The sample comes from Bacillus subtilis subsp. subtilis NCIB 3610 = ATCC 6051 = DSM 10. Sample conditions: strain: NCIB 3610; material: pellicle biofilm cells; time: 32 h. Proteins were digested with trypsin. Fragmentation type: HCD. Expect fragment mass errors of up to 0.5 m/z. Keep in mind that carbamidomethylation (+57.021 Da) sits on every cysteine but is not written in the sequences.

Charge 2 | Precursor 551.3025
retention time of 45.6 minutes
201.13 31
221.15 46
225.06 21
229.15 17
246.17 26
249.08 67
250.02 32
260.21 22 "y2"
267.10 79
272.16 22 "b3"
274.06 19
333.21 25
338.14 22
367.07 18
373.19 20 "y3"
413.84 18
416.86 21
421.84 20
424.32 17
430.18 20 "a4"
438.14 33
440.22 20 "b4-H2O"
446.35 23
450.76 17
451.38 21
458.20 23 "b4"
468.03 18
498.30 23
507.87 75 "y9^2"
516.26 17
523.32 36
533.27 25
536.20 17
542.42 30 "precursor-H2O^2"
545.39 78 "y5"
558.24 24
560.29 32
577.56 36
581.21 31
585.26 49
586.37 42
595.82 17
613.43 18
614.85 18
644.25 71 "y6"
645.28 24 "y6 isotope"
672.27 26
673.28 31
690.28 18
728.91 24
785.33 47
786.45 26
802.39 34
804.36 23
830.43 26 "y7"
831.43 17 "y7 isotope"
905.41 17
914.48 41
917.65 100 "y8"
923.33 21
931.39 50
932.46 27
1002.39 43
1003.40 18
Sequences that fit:
- SPSWVGDIIK: 99%
Mods: none | Elemental formula: C51H80N12O15 | Matched intensity: 28% | Cleavages seen: 7 of 9 | Species: Bacillus subtilis